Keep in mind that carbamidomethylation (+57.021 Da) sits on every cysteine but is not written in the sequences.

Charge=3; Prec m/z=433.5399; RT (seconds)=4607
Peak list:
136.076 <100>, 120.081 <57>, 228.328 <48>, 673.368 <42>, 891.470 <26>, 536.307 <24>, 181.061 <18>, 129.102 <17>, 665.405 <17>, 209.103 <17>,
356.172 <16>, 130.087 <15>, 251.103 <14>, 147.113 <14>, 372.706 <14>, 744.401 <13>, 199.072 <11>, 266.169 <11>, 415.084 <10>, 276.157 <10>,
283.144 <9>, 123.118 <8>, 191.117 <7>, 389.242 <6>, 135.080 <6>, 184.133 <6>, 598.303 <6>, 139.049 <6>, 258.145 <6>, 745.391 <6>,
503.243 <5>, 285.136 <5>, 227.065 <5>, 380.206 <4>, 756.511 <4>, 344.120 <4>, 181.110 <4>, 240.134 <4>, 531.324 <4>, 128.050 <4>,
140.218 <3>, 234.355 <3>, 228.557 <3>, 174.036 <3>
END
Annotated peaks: 120.081: imm(F); 129.102: y1-H2O; 130.087: y1-NH3; 136.076: imm(Y); 147.113: y1; 181.110: internal-AH-CO; 209.103: internal-AH; 227.065: b2-H2O; 258.145: y2-H2O; 276.157: y2; 285.136: internal-HF; 356.172: internal-FAH; 372.706: y6²⁺; 389.242: y3; 503.243: internal-FAHF; 536.307: y4; 673.368: y5; 744.401: y6; 891.470: y7
Likeliest peptide: EDYFAHFLEK, probability 99%
Precursor mass error: -0.0 ppm
Backbone bonds with an ion: 7 of 9
Protein's organism: Kingella kingae
Order taken from the database: E1-Y3

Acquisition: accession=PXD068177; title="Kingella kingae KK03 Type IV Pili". Sample source (organism): Kingella kingae PYKK081. Sample conditions: strain: KK03; genotype: wild type; material: purified type IV pili; medium: chocolate agar. The enzyme used for digestion was trypsin. Data were collected on Orbitrap Exploris 480.